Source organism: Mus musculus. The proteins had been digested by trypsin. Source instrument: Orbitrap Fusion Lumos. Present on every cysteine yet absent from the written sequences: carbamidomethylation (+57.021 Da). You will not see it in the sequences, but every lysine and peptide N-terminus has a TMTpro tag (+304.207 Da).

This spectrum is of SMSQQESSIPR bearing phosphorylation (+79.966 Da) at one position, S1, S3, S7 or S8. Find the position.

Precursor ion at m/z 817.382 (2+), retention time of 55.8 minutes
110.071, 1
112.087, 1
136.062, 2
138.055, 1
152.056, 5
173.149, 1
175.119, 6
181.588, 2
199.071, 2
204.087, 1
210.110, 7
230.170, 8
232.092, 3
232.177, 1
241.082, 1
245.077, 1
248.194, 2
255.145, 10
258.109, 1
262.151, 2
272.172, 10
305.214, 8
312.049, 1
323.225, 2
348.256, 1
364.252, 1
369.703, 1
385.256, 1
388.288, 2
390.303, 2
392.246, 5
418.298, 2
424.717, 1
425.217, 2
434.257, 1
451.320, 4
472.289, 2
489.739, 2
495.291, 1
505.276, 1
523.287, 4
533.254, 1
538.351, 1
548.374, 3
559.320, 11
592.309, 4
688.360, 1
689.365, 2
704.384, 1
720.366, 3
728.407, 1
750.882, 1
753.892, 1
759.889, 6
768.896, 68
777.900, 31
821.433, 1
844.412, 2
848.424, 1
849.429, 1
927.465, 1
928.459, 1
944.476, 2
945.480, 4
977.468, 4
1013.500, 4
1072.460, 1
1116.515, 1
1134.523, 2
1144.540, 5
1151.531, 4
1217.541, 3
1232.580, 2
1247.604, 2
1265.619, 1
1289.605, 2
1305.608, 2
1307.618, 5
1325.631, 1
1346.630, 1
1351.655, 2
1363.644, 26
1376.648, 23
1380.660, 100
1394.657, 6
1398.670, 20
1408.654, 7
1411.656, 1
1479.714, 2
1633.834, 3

Localization to S3 is in line with b1 at 392.246 and b2 at 523.287; localization to S1 is not. When tested against y5 at 559.320, y6 at 688.360 and y8 at 944.476, the placement at S3 holds and the placement at S7 does not. Compatible with y4 at 472.289, y5 at 559.320 and y8 at 944.476: S3. Not compatible: S8. site: S3 | peptide: SMS[+79.9663]QQESSIPR.

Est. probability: 99%
Labelled peaks:
112.087 R-17 immonium
175.119 y1
255.145 y2-17
272.172 y2
305.214 cleaved tag
364.252 a1
385.256 y3
392.246 b1
472.289 y4
495.291 a2
505.276 b2-18
523.287 b2
559.320 y5
592.309 b3-98
688.360 y6
720.366 b4-98
848.424 b5-98
849.429 b5-98 iso1
944.476 y8
977.468 b6-98
1013.500 y9-98
1144.540 y10-98
1151.531 b8-98